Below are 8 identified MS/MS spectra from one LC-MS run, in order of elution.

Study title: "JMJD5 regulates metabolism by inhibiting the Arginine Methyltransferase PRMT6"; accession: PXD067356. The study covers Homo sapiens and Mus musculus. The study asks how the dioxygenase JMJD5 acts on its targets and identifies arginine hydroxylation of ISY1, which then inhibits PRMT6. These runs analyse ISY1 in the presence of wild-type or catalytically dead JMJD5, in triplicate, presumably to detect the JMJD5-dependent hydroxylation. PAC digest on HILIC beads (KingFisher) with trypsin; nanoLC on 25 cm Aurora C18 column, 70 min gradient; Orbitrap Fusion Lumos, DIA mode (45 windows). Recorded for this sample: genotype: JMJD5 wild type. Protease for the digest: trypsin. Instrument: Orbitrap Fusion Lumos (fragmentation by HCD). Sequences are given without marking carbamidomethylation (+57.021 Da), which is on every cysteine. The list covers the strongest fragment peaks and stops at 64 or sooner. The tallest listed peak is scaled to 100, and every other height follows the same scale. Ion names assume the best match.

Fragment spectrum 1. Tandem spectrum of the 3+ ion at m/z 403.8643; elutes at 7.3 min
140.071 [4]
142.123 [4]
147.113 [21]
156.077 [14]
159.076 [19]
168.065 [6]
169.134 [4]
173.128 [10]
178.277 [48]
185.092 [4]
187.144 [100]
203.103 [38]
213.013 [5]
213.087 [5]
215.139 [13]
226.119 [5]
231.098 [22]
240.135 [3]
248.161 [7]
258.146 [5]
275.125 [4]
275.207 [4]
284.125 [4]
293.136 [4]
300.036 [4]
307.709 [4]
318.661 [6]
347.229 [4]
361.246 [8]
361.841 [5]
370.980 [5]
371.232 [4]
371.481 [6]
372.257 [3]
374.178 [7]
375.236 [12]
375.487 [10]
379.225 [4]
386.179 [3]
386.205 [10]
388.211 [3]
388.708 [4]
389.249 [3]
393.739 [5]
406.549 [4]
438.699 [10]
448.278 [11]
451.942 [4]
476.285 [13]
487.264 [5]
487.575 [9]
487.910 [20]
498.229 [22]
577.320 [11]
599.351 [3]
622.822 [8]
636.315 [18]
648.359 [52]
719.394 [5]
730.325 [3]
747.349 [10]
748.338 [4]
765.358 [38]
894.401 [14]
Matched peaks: y1 +K 147.113, y2 +K 275.207, y3 +N 389.249, y4 +S 476.285, y5 +C 636.315, y5^2+ 318.661, y6 +E 765.358, y7 +E 894.401, y8^2+ +T 498.229, b2 +TL 215.139, y6-H2O 747.349, y6-NH3 748.338, y6-H2O^2+ 374.178, y7-H2O^2+ 438.699, a2 187.144
Leading candidate: TLTEECSNKK (0.99)
PTMs: only the fixed ones | Elemental formula: C48H84N14O20S | Intensity explained: 39% | Organism: Homo sapiens

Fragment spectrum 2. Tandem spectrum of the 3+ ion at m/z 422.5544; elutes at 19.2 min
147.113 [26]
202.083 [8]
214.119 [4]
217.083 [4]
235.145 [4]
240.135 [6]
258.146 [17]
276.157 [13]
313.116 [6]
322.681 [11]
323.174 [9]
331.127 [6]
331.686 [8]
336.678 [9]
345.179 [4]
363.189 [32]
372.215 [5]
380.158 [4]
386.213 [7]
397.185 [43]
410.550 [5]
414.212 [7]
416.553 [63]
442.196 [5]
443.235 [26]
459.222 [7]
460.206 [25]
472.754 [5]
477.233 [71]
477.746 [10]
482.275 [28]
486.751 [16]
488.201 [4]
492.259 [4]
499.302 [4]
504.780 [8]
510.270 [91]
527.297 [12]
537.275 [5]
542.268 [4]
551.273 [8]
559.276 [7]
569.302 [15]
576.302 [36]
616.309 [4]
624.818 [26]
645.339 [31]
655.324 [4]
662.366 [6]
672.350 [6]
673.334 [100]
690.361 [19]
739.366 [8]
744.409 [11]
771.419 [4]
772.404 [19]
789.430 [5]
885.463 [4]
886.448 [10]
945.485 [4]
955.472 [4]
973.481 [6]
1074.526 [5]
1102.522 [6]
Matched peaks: y1 +K 147.113, y2 +E 276.157, y3 +S 363.189, y4 +N 477.233, y5 +V 576.302, y6 +Y 739.366, y8^2+ +RL 504.780, y9^2+ +E 569.302, b3 +QER 414.212, b4 +L 527.297, b5 +Y 690.361, b6 +V 789.430, y2-H2O 258.146, y3-H2O 345.179, y4-H2O 459.222, y4-NH3 460.206, y5-NH3 559.276, b3-NH3 397.185, b4-NH3 510.270, b5-H2O 672.350, b5-NH3 673.334, b5-H2O^2+ 336.678, b6-H2O 771.419, b6-NH3 772.404, b7-H2O 885.463, b7-NH3 886.448, b7-H2O^2+ 443.235, b8-NH3 973.481, b8-H2O^2+ 486.751, b9-NH3 1102.522, b9-H2O^2+ 551.273, a3 386.213, a4 499.302, a5 662.366, p-H2O^3+ 416.553, int(NS) 202.083, int(VN) 214.119, int(SE) 217.083, int(NSE-H2O) 313.116, int(NSE) 331.127
Leading candidate: QERLYVNSEK (0.99)
PTMs: none | Elemental formula: C54H88N16O19 | Intensity explained: 79% | Organism: Homo sapiens

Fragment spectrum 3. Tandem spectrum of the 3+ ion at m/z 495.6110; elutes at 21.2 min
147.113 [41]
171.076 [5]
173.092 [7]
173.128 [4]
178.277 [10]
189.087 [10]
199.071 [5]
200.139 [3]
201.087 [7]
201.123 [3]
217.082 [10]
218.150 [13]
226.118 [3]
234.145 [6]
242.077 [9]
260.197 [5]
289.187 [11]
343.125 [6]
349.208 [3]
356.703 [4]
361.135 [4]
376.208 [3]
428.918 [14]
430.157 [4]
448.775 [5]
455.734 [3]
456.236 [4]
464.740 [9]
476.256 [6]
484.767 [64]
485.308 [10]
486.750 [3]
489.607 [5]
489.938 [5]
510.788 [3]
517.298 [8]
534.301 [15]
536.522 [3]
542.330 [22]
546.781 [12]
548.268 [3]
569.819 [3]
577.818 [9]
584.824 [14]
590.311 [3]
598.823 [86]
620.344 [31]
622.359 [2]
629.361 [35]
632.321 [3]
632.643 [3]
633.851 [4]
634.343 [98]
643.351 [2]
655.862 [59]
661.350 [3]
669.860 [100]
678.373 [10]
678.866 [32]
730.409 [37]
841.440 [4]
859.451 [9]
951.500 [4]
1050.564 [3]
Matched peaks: y1 +K 147.113, y2 +A 218.150, y3 +A 289.187, y5 +VE 517.298, y6 +D 632.321, y12^3+ 428.918, b2 +AE 201.087, b6^2+ 349.208, b9^2+ +GVD 484.767, b10^2+ +V 534.301, b11^2+ +E 598.823, b12^2+ +A 634.343, b13^2+ +A 669.860, y2-H2O 200.139, y2-NH3 201.123, y11-NH3^2+ 577.818, b9-NH3 951.500, b9-NH3^2+ 476.256, b10-NH3 1050.564, b11-NH3^2+ 590.311, b13-NH3^2+ 661.350, a2 173.092, p-H2O^3+ 489.607, p-NH3^3+ 489.938
Leading candidate: AEIARRGVDVEAAK (0.99)
PTMs: none | Elemental formula: C62H109N21O21 | Intensity explained: 56% | Organism: Homo sapiens

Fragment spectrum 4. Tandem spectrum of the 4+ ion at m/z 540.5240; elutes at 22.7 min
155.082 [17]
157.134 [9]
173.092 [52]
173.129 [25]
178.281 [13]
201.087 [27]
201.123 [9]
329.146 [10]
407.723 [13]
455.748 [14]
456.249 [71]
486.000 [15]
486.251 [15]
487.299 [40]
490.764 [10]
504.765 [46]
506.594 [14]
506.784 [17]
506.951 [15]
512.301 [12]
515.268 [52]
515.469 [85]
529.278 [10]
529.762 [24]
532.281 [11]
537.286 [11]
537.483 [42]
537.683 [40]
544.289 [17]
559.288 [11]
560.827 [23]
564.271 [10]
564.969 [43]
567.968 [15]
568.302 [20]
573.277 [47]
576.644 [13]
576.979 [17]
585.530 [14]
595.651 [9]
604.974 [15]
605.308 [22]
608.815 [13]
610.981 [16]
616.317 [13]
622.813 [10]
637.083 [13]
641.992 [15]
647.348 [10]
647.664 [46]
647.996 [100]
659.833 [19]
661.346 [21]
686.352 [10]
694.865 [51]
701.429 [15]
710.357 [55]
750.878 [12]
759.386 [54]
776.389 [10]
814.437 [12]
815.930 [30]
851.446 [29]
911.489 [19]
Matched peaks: y5 647.348, y6 +E 776.389, y11^2+ 694.865, y12^2+ +E 759.386, y12^3+ 506.594, y13^2+ +L 815.930, y13^3+ 544.289, y14^2+ +A 851.446, y14^3+ 567.968, y15^3+ +E 610.981, b2 +AE 201.087, b3 +Q 329.146, y11-NH3^2+ 686.352, y12-NH3^2+ 750.878, a2 173.092, y14^3+ isotope 568.302
Leading candidate: AEQEALESQRQLEETRNK (0.90)
PTMs: none | Elemental formula: C87H147N29O35 | Intensity explained: 24% | Organism: Homo sapiens

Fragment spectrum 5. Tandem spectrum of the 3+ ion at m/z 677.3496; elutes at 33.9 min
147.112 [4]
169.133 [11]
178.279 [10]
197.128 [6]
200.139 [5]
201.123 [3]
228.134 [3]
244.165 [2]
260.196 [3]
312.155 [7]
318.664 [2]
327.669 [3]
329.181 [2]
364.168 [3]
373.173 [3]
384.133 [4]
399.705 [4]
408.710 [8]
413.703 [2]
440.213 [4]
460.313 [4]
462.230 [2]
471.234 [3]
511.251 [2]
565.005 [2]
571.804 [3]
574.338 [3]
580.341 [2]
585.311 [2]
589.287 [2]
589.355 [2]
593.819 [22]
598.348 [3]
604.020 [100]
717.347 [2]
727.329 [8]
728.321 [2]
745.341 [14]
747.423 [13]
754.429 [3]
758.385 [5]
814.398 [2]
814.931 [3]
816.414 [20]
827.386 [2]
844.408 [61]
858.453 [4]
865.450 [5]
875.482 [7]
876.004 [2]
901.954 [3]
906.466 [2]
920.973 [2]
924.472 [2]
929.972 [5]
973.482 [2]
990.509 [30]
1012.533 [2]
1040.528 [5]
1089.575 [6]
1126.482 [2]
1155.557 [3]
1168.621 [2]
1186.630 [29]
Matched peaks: y1 +K 147.112, y2 +L 260.196, y4 +SL 460.313, y5 +E 589.355, y7 +AS 747.423, y8 +Q 875.482, y9 +D 990.509, y10 +V 1089.575, y11 +P 1186.630, y11^2+ 593.819, y16^2+ 901.954, b2 +NL 228.134, b6 745.341, b6^2+ 373.173, b7 +V 844.408, b8^2+ +P 471.234, b9 +V 1040.528, b10 +D 1155.557, y8-NH3 858.453, y9-NH3 973.482, y11-H2O 1168.621, y11-NH3^2+ 585.311, b6-H2O 727.329, b6-H2O^2+ 364.168, b7-NH3 827.386, b7-H2O^2+ 413.703, b8-H2O^2+ 462.230, a2 200.139, a6 717.347, a7 816.414, a9 1012.533, int(VP-CO) 169.133, int(VP) 197.128, int(SL) 201.123, int(PVD) 312.155, int(PVDQ) 440.213, int(PVDQA) 511.251
Leading candidate: NLNRCSVPVDQASESLLK (0.99)
PTMs: only the fixed ones | Elemental formula: C84H144N26O30S | Intensity explained: 62% | Organism: Homo sapiens

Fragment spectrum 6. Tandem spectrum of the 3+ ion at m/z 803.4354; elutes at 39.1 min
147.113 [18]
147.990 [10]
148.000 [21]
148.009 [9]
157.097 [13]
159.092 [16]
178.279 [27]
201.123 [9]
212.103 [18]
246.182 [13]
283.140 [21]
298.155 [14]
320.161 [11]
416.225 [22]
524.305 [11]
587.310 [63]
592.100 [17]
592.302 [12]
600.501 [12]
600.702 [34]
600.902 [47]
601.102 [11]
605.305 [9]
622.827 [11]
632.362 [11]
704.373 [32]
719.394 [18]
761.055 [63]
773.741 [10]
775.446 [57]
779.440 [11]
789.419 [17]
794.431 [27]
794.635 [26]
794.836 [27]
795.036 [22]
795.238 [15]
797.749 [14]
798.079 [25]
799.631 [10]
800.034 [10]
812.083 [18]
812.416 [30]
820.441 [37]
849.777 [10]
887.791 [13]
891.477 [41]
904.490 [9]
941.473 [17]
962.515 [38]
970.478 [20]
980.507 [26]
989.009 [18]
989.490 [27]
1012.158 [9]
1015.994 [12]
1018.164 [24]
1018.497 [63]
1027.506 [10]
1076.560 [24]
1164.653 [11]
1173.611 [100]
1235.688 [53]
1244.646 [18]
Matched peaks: y1 +K 147.113, y2 +V 246.182, y6 632.362, y7 +S 719.394, y8 +T 820.441, y9 +A 891.477, y10 +A 962.515, y11 +N 1076.560, y12 +P 1173.611, y12^2+ 587.310, y13 +A 1244.646, y13^2+ 622.827, b11 1164.653, b12 +A 1235.688, b2-NH3 298.155, int(APN) 283.140, immonium W 159.092
Leading candidate: WKPLQGVGNLAAPNAATSSAVEVK (0.90)
PTMs: none | Elemental formula: C107H174N30O33 | Intensity explained: 34% | Organism: Homo sapiens

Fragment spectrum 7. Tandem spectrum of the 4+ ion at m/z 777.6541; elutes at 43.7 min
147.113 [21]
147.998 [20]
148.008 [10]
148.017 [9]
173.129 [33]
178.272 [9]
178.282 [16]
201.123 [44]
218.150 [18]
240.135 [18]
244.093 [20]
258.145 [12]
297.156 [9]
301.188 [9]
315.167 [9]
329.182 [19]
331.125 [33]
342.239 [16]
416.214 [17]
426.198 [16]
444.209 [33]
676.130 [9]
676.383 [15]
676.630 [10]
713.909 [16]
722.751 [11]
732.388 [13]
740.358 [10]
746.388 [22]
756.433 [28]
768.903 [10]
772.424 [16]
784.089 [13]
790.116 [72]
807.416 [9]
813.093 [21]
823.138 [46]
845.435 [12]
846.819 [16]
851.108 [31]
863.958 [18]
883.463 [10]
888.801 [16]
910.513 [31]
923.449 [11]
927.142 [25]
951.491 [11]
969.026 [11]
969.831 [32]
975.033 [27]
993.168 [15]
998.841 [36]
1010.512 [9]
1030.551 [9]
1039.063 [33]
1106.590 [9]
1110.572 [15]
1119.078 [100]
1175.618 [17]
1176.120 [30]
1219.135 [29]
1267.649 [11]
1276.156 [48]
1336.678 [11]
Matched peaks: y1 +K 147.113, y2 +A 218.150, y16^2+ 910.513, y17^2+ +E 975.033, y18^2+ +Q 1039.063, y19^2+ +C 1119.078, y19^3+ 746.388, y20^2+ +I 1175.618, y20^3+ 784.089, y21^2+ +S 1219.135, y21^3+ 813.093, y22^2+ +N 1276.156, y22^3+ 851.108, y23^3+ +I 888.801, y24^3+ +D 927.142, y26^3+ +GA 969.831, y27^3+ +S 998.841, b2 +IS 201.123, b3 +G 258.145, b4 +A 329.182, b5 +D 444.209, y18-NH3^2+ 1030.551, y19-NH3^2+ 1110.572, y22-NH3^2+ 1267.649, b3-H2O 240.135, b5-H2O 426.198, b8-H2O 740.358, a2 173.129, a4 301.188, a5 416.214, int(EN) 244.093, int(INS-H2O) 297.156, int(INS) 315.167, int(SGAD) 331.125, y20^2+ isotope 1176.120
Leading candidate: ISGADINSICQESGMLAVRENRYIVLAK (0.99)
PTMs: only the fixed ones | Elemental formula: C132H223N39O43S2 | Intensity explained: 65%

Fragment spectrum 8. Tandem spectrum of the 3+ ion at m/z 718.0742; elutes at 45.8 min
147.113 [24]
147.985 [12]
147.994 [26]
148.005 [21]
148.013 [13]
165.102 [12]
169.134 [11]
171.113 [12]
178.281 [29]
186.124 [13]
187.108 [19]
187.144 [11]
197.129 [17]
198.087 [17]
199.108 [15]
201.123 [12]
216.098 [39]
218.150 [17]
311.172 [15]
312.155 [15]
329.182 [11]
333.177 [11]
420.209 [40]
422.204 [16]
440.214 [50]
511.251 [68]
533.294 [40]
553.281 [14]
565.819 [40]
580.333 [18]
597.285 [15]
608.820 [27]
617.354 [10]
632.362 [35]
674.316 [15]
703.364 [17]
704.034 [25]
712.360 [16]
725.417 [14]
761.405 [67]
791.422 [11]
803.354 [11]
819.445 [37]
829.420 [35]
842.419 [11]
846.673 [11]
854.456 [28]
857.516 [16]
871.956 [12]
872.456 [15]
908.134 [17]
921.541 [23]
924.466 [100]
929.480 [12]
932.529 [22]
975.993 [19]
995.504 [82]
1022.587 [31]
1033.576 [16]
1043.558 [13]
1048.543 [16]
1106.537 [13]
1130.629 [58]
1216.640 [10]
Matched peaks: y1 +K 147.113, y5 617.354, y7 +TT 819.445, y8 +I 932.529, y9 +T 1033.576, y10 +P 1130.629, y10^2+ 565.819, b2 +GK 186.124, b7 725.417, b9 +PV 921.541, b10 +T 1022.587
Leading candidate: GKPIVETPVTPTITTLLDEK (0.90)
PTMs: none | Elemental formula: C97H166N22O32 | Intensity explained: 19% | Organism: Homo sapiens